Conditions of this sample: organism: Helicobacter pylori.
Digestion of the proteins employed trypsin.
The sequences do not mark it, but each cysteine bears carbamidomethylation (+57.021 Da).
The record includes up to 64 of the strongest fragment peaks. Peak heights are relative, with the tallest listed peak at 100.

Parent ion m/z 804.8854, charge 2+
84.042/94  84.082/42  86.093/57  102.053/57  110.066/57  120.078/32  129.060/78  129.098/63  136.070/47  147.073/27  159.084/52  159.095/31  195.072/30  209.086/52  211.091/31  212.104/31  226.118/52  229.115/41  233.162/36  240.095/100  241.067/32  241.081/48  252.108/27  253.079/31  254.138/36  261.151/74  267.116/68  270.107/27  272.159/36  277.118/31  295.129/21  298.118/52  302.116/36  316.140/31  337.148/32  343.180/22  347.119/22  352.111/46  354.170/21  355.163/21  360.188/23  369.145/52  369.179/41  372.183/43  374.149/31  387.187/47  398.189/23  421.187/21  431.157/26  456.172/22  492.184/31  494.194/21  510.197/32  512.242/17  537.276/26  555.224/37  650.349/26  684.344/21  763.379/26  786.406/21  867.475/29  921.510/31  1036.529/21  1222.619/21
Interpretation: EQEWDLSALFENK [0.99]
Elemental formula: C72H105N17O25 | Share of listed intensity explained: 36% | Bonds covered: 6 of 12 | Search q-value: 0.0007 | Order not shown by the fragments: E1-E3, L6-A8, F10-E11, N12-K13
Matched peaks: 84.042 is imm. E-H2O | 84.082 is imm. K-NH3 | 86.093 is imm. L/I | 102.053 is a1 | 120.078 is imm. F | 240.095 is b2-H2O | 241.081 is b2-NH3 | 261.151 is y2 | 272.159 is internal-LSA | 369.145 is b3-H2O | 372.183 is y3-H2O | 387.187 is internal-DLSA | 431.157 is internal-EWD | 537.276 is y4 | 555.224 is b4-H2O | 650.349 is y5 | 921.510 is y8 | 1036.529 is y9 | 1222.619 is y10